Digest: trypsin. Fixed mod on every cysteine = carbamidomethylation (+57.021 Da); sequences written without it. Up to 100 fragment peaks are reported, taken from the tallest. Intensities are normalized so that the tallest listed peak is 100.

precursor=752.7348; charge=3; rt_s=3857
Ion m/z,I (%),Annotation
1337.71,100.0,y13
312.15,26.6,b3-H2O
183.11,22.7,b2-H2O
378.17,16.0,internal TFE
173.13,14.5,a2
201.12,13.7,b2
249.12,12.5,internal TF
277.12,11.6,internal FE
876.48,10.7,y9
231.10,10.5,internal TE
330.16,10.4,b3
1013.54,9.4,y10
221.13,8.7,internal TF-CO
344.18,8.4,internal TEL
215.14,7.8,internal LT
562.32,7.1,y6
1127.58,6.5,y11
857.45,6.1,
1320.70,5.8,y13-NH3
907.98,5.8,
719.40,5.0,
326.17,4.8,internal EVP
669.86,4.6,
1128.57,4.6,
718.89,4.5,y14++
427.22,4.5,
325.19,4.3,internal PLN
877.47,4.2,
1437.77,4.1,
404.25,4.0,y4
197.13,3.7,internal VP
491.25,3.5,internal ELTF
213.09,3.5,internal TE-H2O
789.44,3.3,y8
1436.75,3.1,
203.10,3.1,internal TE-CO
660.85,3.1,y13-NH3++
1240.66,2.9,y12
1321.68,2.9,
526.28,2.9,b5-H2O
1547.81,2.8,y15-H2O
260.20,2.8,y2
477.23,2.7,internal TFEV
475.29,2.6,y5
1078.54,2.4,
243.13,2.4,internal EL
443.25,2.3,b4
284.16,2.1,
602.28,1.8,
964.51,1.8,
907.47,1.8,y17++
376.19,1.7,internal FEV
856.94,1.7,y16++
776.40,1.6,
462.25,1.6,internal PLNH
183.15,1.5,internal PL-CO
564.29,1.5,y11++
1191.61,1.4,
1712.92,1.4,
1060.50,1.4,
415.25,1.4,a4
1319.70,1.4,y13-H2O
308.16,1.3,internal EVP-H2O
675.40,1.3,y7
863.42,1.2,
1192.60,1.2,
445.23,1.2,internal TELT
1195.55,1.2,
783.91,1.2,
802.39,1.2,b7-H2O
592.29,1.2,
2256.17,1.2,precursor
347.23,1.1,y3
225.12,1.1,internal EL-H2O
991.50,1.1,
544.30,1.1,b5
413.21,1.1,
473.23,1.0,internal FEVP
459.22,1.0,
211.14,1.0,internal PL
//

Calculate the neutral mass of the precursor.
Applying (m/z − 1.00728) × 3 yields 2255.183 Da.

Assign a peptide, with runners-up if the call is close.
VTELTFEVPLNHSNLSAGSLK
Probability correct: 99%

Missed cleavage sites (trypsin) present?
Zero missed sites.